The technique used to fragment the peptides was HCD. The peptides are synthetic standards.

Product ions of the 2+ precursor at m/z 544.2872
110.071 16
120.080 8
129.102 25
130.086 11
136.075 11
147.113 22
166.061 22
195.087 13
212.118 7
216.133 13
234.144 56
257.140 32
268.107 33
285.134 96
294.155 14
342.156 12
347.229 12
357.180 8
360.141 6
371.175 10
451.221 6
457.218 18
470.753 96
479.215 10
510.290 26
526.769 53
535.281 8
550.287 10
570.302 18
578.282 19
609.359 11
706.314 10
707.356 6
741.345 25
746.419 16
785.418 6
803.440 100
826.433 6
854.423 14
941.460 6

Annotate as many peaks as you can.
110.071 (immonium H) | 120.080 (immonium F) | 129.102 (y1-H2O) | 130.086 (y1-NH3) | 136.075 (immonium Y) | 147.113 (y1) | 195.087 (internal-HG) | 216.133 (y2-H2O) | 234.144 (y2) | 257.140 (a2) | 285.134 (b2) | 294.155 (internal-GHV) | 342.156 (b3) | 347.229 (y3) | 371.175 (b6 2+) | 451.221 (a4) | 457.218 (internal-GHVY) | 470.753 (y8 2+) | 479.215 (b4) | 510.290 (y4) | 535.281 (p-H2O 2+) | 550.287 (a5) | 578.282 (b5) | 609.359 (y5) | 741.345 (b6) | 746.419 (y6) | 803.440 (y7) | 826.433 (a7) | 854.423 (b7) | 941.460 (b8)

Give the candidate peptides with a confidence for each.
FHGHVYLSK
Confidence: 0.99
Runners-up: none found